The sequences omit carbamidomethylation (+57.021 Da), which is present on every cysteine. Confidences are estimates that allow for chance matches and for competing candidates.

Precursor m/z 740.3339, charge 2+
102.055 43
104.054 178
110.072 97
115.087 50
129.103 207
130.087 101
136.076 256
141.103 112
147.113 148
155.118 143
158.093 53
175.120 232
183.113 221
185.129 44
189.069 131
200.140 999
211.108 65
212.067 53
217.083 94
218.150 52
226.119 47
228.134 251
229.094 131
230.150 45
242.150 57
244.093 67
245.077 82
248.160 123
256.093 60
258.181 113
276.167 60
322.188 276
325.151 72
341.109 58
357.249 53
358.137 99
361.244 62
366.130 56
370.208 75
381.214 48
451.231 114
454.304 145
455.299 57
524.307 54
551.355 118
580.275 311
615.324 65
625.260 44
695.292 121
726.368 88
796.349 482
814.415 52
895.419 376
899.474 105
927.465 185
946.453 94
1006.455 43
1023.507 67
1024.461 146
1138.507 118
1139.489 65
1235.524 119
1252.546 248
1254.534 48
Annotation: {"200.140": "a2", "796.349": "y6", "895.419": "y7", "580.275": "y4", "322.188": "y2", "228.134": "b2", "1252.546": "y10", "175.120": "y1", "1024.461": "y8", "229.094": "int. NN", "1235.524": "y10-NH3", "1138.507": "y9", "451.231": "y3", "358.137": "int. NNE", "217.083": "int. TD", "245.077": "int. DE", "325.151": "b3-NH3", "244.093": "int. NE", "211.108": "b2-NH3", "158.093": "y1-NH3", "102.055": "E immonium", "1006.455": "y8-H2O"}
Candidates, best first:
1. NINNEVTDEEFR | probable
Chemical formula: C61H94N18O25; Monoisotopic mass: 1478.6638 Da; Matched intensity: 53%; Cleavages seen: 9 of 11; Protein: Polyadenylate-binding protein, cytoplasmic and nuclear (pabp-1, Q7S6N6); Protein's organism: Neurospora crassa; Measured neutral mass: 1478.653 Da

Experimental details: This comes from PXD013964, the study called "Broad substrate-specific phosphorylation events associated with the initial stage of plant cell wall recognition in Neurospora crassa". The biological source of the sample is Neurospora crassa. Conditions of this sample: strain: FGSC 2489; genotype: wild type; medium: Vogel's salts, pre-grown on 2% sucrose; treatment: cellobiose; dose: 0.5%; time: 2 minute. Proteins were cut into peptides with trypsin. Instrument of acquisition: Q Exactive.